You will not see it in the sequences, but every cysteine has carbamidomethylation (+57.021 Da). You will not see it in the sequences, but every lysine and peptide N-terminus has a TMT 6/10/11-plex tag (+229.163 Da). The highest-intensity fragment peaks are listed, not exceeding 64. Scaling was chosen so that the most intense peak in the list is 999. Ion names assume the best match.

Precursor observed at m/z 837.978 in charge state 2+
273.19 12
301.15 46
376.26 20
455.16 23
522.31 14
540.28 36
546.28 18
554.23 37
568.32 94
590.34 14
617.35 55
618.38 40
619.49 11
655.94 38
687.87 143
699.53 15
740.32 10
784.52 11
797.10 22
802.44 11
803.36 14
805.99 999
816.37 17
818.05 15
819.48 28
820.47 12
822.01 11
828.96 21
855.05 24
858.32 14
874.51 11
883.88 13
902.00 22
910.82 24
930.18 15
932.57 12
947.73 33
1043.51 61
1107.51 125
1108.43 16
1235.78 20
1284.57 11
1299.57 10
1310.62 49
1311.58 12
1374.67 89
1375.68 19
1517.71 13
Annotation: 376.26 = y1, 590.34 = y3, 1107.51 = y8, 554.23 = y8^2, 1374.67 = y11, 687.87 = y11^2, 301.15 = b1, 455.16 = b3, 568.32 = b4, 273.19 = a1, 540.28 = a4, 828.96 = precursor-H2O^2, 1108.43 = y8 13C, 1375.68 = y11 13C
ID: APGIPSGM(+15.99)ETLK (prob. 90%)
Theoretical neutral mass: 1673.9428 Da
Cleavages seen: 5 of 11
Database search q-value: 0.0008
From protein: Sulfotransferase 1A1 (SULT1A1, P50225)
Residues: 86-97
Order not shown by the fragments: P2-G3, P5-E9, T10-L11

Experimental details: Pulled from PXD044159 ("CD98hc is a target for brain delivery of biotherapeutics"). Species sampled: Homo sapiens. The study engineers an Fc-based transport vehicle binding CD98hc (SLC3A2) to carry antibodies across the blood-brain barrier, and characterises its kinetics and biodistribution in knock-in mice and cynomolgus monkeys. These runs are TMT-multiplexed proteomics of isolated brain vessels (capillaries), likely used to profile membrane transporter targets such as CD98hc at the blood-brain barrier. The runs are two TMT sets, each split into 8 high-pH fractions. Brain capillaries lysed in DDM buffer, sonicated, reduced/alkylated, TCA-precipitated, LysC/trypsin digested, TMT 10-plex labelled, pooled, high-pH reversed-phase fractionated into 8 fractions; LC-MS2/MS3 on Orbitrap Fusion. Enzyme used for proteolysis: trypsin. Measured on Orbitrap Fusion (CID). The fragment scans are low resolution (about ±0.5 m/z).